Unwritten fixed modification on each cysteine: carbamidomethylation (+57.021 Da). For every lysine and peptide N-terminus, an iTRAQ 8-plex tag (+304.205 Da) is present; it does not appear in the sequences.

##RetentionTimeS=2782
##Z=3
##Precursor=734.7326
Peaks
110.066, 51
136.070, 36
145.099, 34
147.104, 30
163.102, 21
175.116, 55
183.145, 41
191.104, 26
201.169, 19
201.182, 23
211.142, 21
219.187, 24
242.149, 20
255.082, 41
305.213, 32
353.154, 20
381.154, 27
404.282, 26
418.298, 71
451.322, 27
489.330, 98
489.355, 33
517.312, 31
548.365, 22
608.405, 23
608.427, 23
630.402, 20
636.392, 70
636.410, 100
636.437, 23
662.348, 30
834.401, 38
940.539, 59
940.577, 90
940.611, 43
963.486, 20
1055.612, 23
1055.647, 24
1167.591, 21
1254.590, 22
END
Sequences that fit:
* VGGWTQEYDGLTFVAVR - 60%
* LHNWLENSRDWAISR picked at isotope +1 - 10%
Neutral mass: 2201.176 Da
Explained peaks for the first candidate:
| m/z | ion |
|---|---|
| 175.12 | y1 |
| 305.21 | tag ion |
| 404.28 | b1 |
| 834.40 | y14-NH3++ |

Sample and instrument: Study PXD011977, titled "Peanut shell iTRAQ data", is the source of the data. The biological source of the sample is Arachis hypogaea. iTRAQ-labelled peptides pooled, fractionated by high-pH (pH 9.8) reversed-phase HPLC on a Prominence system, fractions analysed on a TripleTOF 5600. Experimental condition: run type: fraction series; material: shell; extract: high-pH reversed-phase peptide fraction; itraq channels: mixed treatment conditions. The peptides result from digestion with trypsin. Instrument for these spectra: TripleTOF 5600.